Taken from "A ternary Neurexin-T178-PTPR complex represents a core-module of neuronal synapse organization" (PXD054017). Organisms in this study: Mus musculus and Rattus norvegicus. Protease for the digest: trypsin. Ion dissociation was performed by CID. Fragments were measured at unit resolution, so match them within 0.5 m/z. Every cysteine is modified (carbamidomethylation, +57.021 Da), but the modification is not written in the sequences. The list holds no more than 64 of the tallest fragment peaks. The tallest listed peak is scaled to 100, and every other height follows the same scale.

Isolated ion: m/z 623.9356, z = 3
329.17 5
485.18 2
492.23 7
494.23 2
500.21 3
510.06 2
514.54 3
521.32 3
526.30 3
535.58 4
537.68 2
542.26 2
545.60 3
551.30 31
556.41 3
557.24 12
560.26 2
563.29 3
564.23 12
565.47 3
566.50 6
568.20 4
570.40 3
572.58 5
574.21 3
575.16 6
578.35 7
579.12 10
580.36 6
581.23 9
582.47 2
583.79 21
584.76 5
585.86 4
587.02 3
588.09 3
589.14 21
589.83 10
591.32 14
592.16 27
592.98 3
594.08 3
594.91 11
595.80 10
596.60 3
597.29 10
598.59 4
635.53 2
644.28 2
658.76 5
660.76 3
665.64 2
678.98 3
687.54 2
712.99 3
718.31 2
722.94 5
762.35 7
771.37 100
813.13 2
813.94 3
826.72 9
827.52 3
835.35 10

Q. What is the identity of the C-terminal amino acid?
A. The residue is arginine (R).

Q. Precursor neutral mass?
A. 1868.785 Da. Working: subtract the proton mass 1.00728 from the m/z, then multiply by 3.

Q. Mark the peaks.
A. 329.17 is b3, 521.32 is y4, 551.30 is y15-H2O(3+), 557.24 is b11(2+), 564.23 is y10(2+), 771.37 is y14(2+), 835.35 is y15(2+)

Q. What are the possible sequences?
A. AEQPTESGSPEVHCGER (confident)

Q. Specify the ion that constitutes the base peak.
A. For m/z 771.37, the assignment is y14(2+): the last 14 residues (PTESGSPEVHCGER), charge 2+.

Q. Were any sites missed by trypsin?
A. No site was missed.